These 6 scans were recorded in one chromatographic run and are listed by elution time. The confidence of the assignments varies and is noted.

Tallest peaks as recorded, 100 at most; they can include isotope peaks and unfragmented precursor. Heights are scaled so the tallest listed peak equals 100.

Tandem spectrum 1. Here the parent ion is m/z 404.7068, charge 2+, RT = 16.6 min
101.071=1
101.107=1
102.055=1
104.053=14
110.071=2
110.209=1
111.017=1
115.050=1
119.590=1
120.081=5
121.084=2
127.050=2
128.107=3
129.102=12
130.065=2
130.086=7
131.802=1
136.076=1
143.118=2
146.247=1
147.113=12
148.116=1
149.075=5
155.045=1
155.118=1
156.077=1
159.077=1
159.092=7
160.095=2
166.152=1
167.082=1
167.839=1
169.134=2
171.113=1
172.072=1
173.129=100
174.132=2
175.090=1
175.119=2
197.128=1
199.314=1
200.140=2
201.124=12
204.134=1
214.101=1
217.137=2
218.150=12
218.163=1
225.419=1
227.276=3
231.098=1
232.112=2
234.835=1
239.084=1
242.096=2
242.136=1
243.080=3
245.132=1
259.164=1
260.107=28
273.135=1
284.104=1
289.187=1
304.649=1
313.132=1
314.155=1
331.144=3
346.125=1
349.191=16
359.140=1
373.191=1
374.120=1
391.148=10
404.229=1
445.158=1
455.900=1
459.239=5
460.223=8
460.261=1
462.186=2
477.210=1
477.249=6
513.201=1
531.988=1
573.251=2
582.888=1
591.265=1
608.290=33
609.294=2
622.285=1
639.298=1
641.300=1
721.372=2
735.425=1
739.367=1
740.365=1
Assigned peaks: 101.071 -> imm(Q); 101.107 -> imm(K); 104.053 -> imm(M); 129.102 -> y(1)-H2O+; 130.086 -> y(1)-NH3+; 147.113 -> y(1)+; 148.116 -> y(1)+ isotope; 173.129 -> a(2)+; 174.132 -> a(2)+ isotope; 200.140 -> y(2)-H2O+; 201.124 -> b(2)+; 217.137 -> int(LM-CO); 218.150 -> y(2)+; 232.112 -> int(MQ-CO); 245.132 -> int(LM); 260.107 -> int(MQ); 304.649 -> y(5)++; 314.155 -> b(3)-H2O+; 331.144 -> int(QMA); 349.191 -> y(3)+; 373.191 -> int(LMQ); 391.148 -> int(MQM); 459.239 -> y(4)-H2O+; 460.223 -> b(4)+; 462.186 -> int(MQMA); 477.249 -> y(4)+; 573.251 -> b(5)-H2O+; 591.265 -> b(5)+; 608.290 -> y(5)+; 609.294 -> y(5)+ isotope; 721.372 -> y(6)+
Suggested sequence: SLMQMAK
ID confidence: almost certain, 99%
Alternatives: -

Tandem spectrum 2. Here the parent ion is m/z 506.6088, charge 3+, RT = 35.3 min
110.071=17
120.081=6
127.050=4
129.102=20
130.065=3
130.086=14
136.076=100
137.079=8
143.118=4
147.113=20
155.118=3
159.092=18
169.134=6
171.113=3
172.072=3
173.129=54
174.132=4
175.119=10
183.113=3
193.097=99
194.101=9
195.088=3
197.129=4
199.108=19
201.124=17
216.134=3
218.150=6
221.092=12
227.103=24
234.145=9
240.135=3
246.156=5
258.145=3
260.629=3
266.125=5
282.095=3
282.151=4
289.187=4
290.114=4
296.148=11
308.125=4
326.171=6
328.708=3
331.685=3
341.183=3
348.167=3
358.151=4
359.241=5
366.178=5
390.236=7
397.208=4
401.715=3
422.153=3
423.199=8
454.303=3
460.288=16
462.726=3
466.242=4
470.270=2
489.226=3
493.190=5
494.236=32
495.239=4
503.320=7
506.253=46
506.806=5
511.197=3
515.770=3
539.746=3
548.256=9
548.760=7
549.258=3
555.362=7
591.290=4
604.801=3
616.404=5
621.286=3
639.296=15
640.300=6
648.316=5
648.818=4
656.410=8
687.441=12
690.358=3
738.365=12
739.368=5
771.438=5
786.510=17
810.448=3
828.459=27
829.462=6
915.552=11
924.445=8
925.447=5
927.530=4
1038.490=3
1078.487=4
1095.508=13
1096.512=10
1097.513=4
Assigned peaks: 110.071 -> imm(H); 175.119 -> y(1)+; 201.124 -> a(2)+; 246.156 -> y(2)+; 266.125 -> int(HGA); 296.148 -> b(6)++; 328.708 -> y(6)++; 348.167 -> b(3)-H2O+; 359.241 -> y(3)+; 366.178 -> b(3)+; 423.199 -> b(4)+; 460.288 -> y(4)+; 466.242 -> a(5)+; 494.236 -> b(5)+; 495.239 -> b(5)+ isotope; 555.362 -> y(5)-H2O+; 591.290 -> b(6)+; 656.410 -> y(6)+; 690.358 -> b(7)+; 771.438 -> y(7)+; 810.448 -> y(8)-H2O+; 828.459 -> y(8)+; 829.462 -> y(8)+ isotope; 927.530 -> y(9)+
Suggested sequence: DIHGAPVGDT[Dehydrated]LTLAR
ID confidence: more likely than not, 65%
Alternatives: DIHGAPVGDTLT[Dehydrated]LAR [less likely, 5%]
Same sequence; the site is what is uncertain.

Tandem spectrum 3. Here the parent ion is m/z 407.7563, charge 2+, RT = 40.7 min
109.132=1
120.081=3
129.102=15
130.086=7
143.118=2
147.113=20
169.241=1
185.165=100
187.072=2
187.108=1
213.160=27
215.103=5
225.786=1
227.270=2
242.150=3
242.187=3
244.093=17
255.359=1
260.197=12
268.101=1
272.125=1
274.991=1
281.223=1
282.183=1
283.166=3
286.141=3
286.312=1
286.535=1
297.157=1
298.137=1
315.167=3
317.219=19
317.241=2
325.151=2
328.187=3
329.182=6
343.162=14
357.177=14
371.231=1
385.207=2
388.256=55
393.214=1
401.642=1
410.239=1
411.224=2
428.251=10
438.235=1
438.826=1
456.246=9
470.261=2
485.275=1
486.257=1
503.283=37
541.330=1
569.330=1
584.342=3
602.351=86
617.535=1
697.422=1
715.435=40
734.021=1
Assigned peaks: 129.102 -> y(1)-H2O+; 130.086 -> y(1)-NH3+; 147.113 -> y(1)+; 185.165 -> a(2)+; 187.072 -> int(DA); 187.108 -> int(VD-CO); 213.160 -> b(2)+; 215.103 -> int(VD); 242.150 -> int(AGL); 242.187 -> y(2)-H2O+; 244.093 -> int(DAG); 260.197 -> y(2)+; 286.141 -> int(VDA); 317.219 -> y(3)+; 328.187 -> int(LVD); 343.162 -> int(VDAG); 357.177 -> int(DAGL); 371.231 -> y(4)-NH3+; 388.256 -> y(4)+; 485.275 -> y(5)-H2O+; 486.257 -> y(5)-NH3+; 503.283 -> y(5)+; 584.342 -> y(6)-H2O+; 602.351 -> y(6)+; 697.422 -> y(7)-H2O+; 715.435 -> y(7)+
Suggested sequence: VLVDAGLK
ID confidence: almost certain, 99%
Alternatives: -

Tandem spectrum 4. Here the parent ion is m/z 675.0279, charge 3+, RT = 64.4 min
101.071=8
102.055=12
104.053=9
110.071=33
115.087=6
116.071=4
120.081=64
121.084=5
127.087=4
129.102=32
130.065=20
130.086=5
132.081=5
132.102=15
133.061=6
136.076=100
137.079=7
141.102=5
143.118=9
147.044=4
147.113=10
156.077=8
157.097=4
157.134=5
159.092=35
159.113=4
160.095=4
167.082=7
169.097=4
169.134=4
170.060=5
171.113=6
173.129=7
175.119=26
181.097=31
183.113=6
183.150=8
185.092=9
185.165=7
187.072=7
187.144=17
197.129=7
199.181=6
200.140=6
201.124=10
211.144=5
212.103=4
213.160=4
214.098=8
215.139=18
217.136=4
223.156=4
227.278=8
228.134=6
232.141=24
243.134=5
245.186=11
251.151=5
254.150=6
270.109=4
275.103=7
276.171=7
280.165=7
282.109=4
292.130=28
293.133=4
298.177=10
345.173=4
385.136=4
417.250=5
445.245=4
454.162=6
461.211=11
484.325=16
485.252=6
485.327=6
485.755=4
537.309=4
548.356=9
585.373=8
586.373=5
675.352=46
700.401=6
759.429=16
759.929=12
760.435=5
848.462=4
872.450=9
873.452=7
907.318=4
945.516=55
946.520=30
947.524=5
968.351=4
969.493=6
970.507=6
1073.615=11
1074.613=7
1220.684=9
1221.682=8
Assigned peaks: 101.071 -> imm(Q); 120.081 -> imm(F); 121.084 -> imm(F) isotope; 136.076 -> imm(Y); 137.079 -> imm(Y) isotope; 175.119 -> y(1)+; 275.103 -> b(2)-NH3+; 280.165 -> int(PSL-H2O); 292.130 -> b(2)+; 293.133 -> b(2)+ isotope; 298.177 -> int(PSL); 445.245 -> int(PSLF); 537.309 -> y(9)++; 548.356 -> y(4)+; 759.429 -> y(13)++; 759.929 -> y(13)++ isotope; 760.435 -> y(13)++ 2nd isotope; 848.462 -> y(7)+; 945.516 -> y(8)+; 946.520 -> y(8)+ isotope; 947.524 -> y(8)+ 2nd isotope; 1073.615 -> y(9)+; 1074.613 -> y(9)+ isotope; 1220.684 -> y(10)+; 1221.682 -> y(10)+ isotope
Suggested sequence: YQVDPSLFKPNADFLLR
ID confidence: almost certain, 99%
Alternatives: -

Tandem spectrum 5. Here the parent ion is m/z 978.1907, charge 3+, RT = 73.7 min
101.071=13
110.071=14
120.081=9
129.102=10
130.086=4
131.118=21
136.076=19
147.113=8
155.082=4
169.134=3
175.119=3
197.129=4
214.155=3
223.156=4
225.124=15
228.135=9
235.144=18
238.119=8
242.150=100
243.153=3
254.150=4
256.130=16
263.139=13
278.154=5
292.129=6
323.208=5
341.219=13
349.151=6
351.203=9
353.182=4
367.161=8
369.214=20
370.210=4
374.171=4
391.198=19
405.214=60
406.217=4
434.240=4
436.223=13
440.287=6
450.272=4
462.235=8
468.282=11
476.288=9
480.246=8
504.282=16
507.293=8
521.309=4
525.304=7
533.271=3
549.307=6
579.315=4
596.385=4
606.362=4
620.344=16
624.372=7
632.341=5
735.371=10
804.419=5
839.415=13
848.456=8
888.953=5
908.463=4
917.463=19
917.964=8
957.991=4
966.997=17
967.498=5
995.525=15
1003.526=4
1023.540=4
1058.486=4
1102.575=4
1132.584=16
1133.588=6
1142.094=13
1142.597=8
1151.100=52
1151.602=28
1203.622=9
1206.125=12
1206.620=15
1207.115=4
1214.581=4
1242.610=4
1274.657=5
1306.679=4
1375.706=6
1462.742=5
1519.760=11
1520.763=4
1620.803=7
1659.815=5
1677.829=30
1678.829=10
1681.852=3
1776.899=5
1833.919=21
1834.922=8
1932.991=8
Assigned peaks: 101.071 -> imm(Q); 110.071 -> imm(H); 120.081 -> imm(F); 129.102 -> y(1)-H2O+; 130.086 -> y(1)-NH3+; 136.076 -> imm(Y); 147.113 -> y(1)+; 155.082 -> int(PG); 214.155 -> a(2)+; 225.124 -> b(2)-NH3+; 228.135 -> int(VQ); 235.144 -> int(YV-CO); 238.119 -> int(PGT-H2O); 242.150 -> b(2)+; 243.153 -> b(2)+ isotope; 256.130 -> int(PGT); 263.139 -> int(YV); 278.154 -> y(2)+; 292.129 -> int(QY); 369.214 -> int(PGTI); 391.198 -> int(QYV); 405.214 -> b(3)+; 406.217 -> b(3)+ isotope; 436.223 -> y(4)+; 468.282 -> int(PGTIV); 476.288 -> a(4)+; 504.282 -> b(4)+; 525.304 -> int(PGTIVG); 549.307 -> y(5)+; 620.344 -> y(6)+; 632.341 -> b(5)+; 735.371 -> y(7)+; 839.415 -> y(17)++; 848.456 -> y(8)+; 888.953 -> y(18)++; 908.463 -> y(19)-H2O++; 917.463 -> y(19)++; 917.964 -> y(19)++ isotope; 957.991 -> y(20)-H2O++; 966.997 -> y(20)++; 967.498 -> y(20)++ isotope; 995.525 -> y(9)+; 1023.540 -> y(21)++; 1102.575 -> y(23)++; 1132.584 -> y(10)+; 1133.588 -> y(10)+ isotope; 1142.094 -> y(24)-H2O++; 1142.597 -> y(24)-H2O++ isotope; 1151.100 -> y(24)++; 1151.602 -> y(24)++ isotope; 1203.622 -> y(11)+; 1206.125 -> y(25)-H2O++; 1206.620 -> y(25)-H2O++ isotope; 1207.115 -> y(25)-H2O++ 2nd isotope; 1274.657 -> y(12)+; 1375.706 -> y(13)+; 1462.742 -> y(14)+; 1519.760 -> y(15)+; 1520.763 -> y(15)+ isotope; 1620.803 -> y(16)+; 1659.815 -> y(17)-H2O+; 1677.829 -> y(17)+; 1678.829 -> y(17)+ isotope; 1776.899 -> y(18)+; 1833.919 -> y(19)+; 1834.922 -> y(19)+ isotope; 1932.991 -> y(20)+
Suggested sequence: LQYVQPGTIVGVGTGSTAAHFIDALGTMK
ID confidence: highly likely, 90%
Alternatives: -

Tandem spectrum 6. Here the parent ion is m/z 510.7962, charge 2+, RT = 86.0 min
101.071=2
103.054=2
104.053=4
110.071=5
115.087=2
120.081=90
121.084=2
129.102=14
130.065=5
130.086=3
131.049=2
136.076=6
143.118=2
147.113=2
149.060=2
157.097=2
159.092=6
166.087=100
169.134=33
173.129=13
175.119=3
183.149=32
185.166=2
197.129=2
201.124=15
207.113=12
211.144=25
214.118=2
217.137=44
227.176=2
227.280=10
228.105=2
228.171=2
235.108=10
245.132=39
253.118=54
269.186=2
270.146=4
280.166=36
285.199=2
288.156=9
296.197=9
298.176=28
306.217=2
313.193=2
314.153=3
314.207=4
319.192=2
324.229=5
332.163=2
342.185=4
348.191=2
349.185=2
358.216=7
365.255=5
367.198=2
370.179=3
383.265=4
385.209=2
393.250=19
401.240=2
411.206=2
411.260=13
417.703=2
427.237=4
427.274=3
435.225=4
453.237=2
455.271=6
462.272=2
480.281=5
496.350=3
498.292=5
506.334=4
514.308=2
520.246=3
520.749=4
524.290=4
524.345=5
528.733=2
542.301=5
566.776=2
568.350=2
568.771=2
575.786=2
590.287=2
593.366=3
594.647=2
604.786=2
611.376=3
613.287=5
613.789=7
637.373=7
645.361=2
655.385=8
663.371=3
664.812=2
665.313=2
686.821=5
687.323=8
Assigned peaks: 104.053 -> imm(M); 120.081 -> imm(F); 121.084 -> imm(F) isotope; 166.087 -> y(1)+; 173.129 -> int(IS-CO); 183.149 -> int(LP-CO); 201.124 -> int(IS); 211.144 -> int(LP); 217.137 -> a(2)+; 235.108 -> y(2)-H2O+; 245.132 -> b(2)+; 253.118 -> y(2)+; 270.146 -> int(SLS-H2O); 280.166 -> int(PIS-H2O); 288.156 -> int(SLS); 296.197 -> int(ISL-H2O); 298.176 -> int(PIS); 314.207 -> int(ISL); 324.229 -> int(LPI); 342.185 -> int(MLP); 348.191 -> y(3)-H2O+; 358.216 -> b(3)+; 401.240 -> int(ISLS); 411.260 -> int(LPIS); 427.274 -> a(4)+; 435.225 -> y(4)-H2O+; 453.237 -> y(4)+; 455.271 -> b(4)+; 498.292 -> int(PISLS); 568.350 -> b(5)+; 637.373 -> b(6)-H2O+; 645.361 -> y(6)-H2O+; 655.385 -> b(6)+; 663.371 -> y(6)+
Suggested sequence: LMLPISLSF
ID confidence: almost certain, 99%
Alternatives: -

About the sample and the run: The proteins underwent trypsin digestion. Fragmentation | HCD.